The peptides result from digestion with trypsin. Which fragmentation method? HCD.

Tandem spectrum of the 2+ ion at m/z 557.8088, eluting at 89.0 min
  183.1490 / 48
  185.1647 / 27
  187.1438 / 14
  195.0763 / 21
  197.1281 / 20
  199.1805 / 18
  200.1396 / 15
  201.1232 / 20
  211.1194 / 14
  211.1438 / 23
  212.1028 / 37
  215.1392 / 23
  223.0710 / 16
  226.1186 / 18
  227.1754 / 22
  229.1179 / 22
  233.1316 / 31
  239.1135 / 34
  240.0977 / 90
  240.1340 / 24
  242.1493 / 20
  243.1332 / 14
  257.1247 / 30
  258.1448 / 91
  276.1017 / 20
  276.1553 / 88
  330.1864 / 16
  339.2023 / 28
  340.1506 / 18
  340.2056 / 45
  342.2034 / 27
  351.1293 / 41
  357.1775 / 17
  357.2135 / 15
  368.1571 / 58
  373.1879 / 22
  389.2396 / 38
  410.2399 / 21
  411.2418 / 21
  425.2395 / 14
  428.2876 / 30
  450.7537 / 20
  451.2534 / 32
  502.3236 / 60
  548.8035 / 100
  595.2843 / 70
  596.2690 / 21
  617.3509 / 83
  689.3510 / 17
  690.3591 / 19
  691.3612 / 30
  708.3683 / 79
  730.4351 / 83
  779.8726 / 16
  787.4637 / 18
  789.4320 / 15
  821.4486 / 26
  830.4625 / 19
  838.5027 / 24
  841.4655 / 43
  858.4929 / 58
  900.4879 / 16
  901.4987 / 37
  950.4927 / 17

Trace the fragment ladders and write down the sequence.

The precursor, m/z 557.8088 with charge state 2+, has neutral mass 1113.603 Da.

The y ladder begins at 19.018 (water plus a proton) and is read from the C-terminus:
y2 276.1553: +257.1375 = perhaps E + K, or R + T (order unknown)
y3 389.2396: +113.0843 = L/I
y4 502.3236: +113.0840 = L/I
y5 617.3509: +115.0273 = D
y6 730.4351: +113.0842 = L/I
y7 858.4929: +128.0578 = Q
Delta mass, final y ion to intact peptide (MH+): 256.12 = tentatively Q + Q

Putting the steps together: (256.12 Da)QLDLL(257.1375 Da). This is not a full sequence. Leu and Ile weigh the same, so both are written L.

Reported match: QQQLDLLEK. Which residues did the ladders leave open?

Gap 256.12 -> QQ (256.117)
Gap 257.1375 -> EK (257.138)
Total: 1113.603 Da calculated, 1113.603 Da from the precursor.

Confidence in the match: 99%
Marked peaks:
| m/z | ion |
|---|---|
| 276.1553 | y2+ |
| 389.2396 | y3+ |
| 502.3236 | y4+ |
| 617.3509 | y5+ |
| 730.4351 | y6+ |
| 858.4929 | y7+ |
| 257.1247 | b2+ |
| 258.1448 | y2-H2O+ |
| 841.4655 | y7-NH3+ |
| 239.1135 | b2-H2O+ |
| 240.0977 | b2-NH3+ |
| 368.1571 | b3-NH3+ |
| 595.2843 | b5-H2O+ |
| 596.2690 | b5-NH3+ |
| 708.3683 | b6-H2O+ |
| 821.4486 | b7-H2O+ |
| 950.4927 | b8-H2O+ |
| 548.8035 | p-H2O++ |
| 199.1805 | LL-CO internal |
| 201.1232 | LD-CO internal |
| 215.1392 | LE-CO internal |
| 227.1754 | LL internal |
| 229.1179 | LD internal |
| 242.1493 | QL internal |
| 243.1332 | LE internal |
| 342.2034 | LDL internal |
| 357.1775 | QLD internal |